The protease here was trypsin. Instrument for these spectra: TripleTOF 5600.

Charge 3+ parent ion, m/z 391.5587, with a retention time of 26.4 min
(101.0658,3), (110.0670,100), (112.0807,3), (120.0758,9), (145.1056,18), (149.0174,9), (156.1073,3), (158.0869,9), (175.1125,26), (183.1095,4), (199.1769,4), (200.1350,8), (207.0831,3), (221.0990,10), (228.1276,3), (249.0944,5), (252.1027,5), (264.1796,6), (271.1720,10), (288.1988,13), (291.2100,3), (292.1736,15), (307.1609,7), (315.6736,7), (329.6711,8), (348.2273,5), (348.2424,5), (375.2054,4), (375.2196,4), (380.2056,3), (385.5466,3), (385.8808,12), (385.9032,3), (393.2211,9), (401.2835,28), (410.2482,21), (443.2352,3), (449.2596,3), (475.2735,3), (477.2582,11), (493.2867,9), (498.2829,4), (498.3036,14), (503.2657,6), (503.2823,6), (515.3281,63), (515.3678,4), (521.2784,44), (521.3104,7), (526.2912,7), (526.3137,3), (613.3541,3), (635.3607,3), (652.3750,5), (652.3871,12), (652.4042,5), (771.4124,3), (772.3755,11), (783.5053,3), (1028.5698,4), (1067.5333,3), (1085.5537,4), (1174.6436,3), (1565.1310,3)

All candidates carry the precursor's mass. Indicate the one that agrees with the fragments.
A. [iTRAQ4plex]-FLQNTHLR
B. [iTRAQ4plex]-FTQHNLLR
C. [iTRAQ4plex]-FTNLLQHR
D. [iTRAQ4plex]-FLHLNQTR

[iTRAQ4plex]-FTQHNLLR, choice B. A count of matched b and y ions gives 4 for A, 10 for B, 2 for C and 2 for D.

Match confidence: near certain
Assigned peaks:
m/z 288.20: y2 +LR
m/z 401.28: y3 +L
m/z 515.33: y4 +N
m/z 652.39: y5 +H
m/z 292.17: b1 +[iTRAQ4plex]-F
m/z 393.22: b2 +T
m/z 521.28: b3 +Q
m/z 329.67: b4(2+) +H
m/z 772.38: b5 +N
m/z 443.24: b6(2+) +L
m/z 271.17: y2-NH3
m/z 498.30: y4-NH3
m/z 635.36: y5-NH3
m/z 375.21: b2-H2O
m/z 503.27: b3-H2O
m/z 264.18: a1
m/z 493.29: a3
m/z 385.55: prec-H2O(3+)
m/z 385.88: prec-NH3(3+)